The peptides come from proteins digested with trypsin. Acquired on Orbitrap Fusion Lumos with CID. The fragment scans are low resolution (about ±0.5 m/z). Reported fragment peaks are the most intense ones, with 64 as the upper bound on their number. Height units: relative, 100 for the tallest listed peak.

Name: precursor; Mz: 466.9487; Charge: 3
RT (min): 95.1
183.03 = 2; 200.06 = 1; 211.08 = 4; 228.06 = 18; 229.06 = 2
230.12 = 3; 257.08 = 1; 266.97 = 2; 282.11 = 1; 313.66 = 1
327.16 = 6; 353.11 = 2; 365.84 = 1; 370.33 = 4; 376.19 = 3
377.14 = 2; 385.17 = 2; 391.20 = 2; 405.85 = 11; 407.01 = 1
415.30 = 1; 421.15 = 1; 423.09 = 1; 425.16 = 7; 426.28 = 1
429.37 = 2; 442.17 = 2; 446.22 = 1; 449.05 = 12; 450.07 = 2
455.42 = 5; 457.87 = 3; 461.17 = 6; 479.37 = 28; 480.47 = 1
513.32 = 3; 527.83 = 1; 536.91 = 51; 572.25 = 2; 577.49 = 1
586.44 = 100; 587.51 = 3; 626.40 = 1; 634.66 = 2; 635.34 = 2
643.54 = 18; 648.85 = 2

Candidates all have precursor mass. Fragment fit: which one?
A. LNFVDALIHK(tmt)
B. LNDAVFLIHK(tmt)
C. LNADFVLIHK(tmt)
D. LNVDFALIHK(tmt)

Pick D, LNVDFALIHK(tmt). The b and y ion matches total 10 for A, 9 for B, 9 for C and 14 for D.

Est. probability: 99%
Interpreted peaks: 211.08: b(2)-NH3 | 228.06: b(2) | 327.16: b(3) | 370.33: y(4)++ | 376.19: y(1) | 405.85: y(5)++ | 425.16: b(4)-NH3 | 426.28: b(4)-NH3 isotope | 479.37: y(6)++ | 513.32: y(2) | 536.91: y(7)++ | 586.44: y(8)++ | 643.54: y(9)++